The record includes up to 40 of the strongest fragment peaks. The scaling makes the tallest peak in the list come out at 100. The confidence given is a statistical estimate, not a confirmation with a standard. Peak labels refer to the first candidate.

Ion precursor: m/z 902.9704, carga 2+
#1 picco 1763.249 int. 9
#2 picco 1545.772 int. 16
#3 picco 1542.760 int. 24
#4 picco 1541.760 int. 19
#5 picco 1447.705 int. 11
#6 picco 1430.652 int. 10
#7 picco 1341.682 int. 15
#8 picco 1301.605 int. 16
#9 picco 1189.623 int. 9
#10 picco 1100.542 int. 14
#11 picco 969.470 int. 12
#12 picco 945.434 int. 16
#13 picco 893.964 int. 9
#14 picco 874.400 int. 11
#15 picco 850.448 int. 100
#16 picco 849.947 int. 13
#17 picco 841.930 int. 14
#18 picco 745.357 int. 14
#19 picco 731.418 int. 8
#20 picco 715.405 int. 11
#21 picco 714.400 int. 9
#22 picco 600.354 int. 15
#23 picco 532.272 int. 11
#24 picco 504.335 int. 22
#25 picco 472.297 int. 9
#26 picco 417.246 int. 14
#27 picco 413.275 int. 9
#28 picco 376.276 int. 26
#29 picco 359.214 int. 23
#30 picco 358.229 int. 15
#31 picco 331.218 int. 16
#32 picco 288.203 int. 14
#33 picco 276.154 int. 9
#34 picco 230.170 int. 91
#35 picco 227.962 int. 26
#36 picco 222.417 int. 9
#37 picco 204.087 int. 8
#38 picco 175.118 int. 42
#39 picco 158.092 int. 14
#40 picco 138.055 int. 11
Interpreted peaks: 376.276 [y1 +K[+229.1629]]; 504.335 [y2 +Q]; 1189.623 [y8]; 1447.705 [y10 +EE]; 358.229 [b1 +[+229.1629]-Q]; 745.357 [b4 +EEE]; 874.400 [b5 +E]; 945.434 [b6 +A]; 1301.605 [b9 +LQD]; 893.964 [precursor-H2O^2]; 230.170 [intact tag]
Interpretation: [+229.1629]-QEEEEALQDQK[+229.1629] (99%)
Modified residues: a TMT 6/10/11-plex tag on the N-terminus and a TMT 6/10/11-plex tag on K11
Elemental formula: C70[13C]8H127N17[15N]2O29
Theoretical neutral mass: 1803.9256 Da
Mass error: +0.3 ppm
Share of listed intensity explained: 32%
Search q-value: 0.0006
Observed mass: 1803.926 Da
Order taken from the database: L7-D9

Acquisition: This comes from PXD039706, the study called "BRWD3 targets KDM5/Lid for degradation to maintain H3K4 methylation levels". Organism: Drosophila melanogaster. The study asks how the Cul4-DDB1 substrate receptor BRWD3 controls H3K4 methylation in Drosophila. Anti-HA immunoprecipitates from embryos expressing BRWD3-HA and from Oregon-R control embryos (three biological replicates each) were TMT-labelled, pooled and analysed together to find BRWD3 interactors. Recorded for this sample: material: embryos; time: 18-24 h after egg laying; extract: anti-HA immunoprecipitation; mixed conditions: BRWD3-HA IP and Oregon-R control IP, 3 replicates each. Protease: trypsin. MS2 spectra: HCD, acquired on Orbitrap Fusion.